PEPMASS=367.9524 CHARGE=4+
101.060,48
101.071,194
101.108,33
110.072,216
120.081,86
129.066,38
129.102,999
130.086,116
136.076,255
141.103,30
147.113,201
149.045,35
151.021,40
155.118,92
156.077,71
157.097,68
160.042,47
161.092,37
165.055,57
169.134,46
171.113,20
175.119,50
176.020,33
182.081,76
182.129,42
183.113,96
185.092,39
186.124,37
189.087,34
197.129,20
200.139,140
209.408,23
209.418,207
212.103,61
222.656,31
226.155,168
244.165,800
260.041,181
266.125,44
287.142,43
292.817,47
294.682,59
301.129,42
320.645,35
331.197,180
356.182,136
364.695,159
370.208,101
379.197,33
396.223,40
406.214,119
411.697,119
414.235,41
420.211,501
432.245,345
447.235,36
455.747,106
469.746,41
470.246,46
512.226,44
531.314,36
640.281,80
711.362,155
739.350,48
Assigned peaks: 147.113: y1 +K; 244.165: y2 +P; 331.197: y3 +S; 432.245: y4 +T; 531.314: y5 +V; 200.139: b2 +KA; 711.362: b6; 356.182: b6^2; 420.211: b7^2 +Q; 469.746: b8^2 +V; 129.102: y1-18; 130.086: y1-17; 226.155: y2-18; 157.097: y3-18^2; 414.235: y4-18; 182.129: b2-18; 183.113: b2-17; 411.697: b7-17^2; 101.108: a1; 161.092: int TS-28; 185.092: int SP; 189.087: int TS; 212.103: int PN; 266.125: int HQ; 301.129: int YH; 512.226: int PNYH; 640.281: int PNYHQ; 739.350: int PNYHQV; 101.071: Imm-Q; 110.072: Imm-H; 136.076: Imm-Y; 470.246: b8^2 13C
Sequence: KAPNYHQVVTSPK [near certain, 99%]
Modified residues: none
Molecular formula: C66H105N19O19
Precursor error: -2.0 ppm
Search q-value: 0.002
Termini: one end was not made by the enzyme

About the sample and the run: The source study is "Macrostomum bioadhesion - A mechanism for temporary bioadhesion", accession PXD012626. Species of origin: Macrostomum lignano. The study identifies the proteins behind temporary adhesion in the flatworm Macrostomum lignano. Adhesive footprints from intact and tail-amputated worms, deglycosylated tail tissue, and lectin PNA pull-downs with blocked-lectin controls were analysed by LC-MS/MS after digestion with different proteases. Sample details: strain: DV1; material: adhesive footprints. enzyme=chymotrypsin. Spectra from Q Exactive, fragmentation method HCD.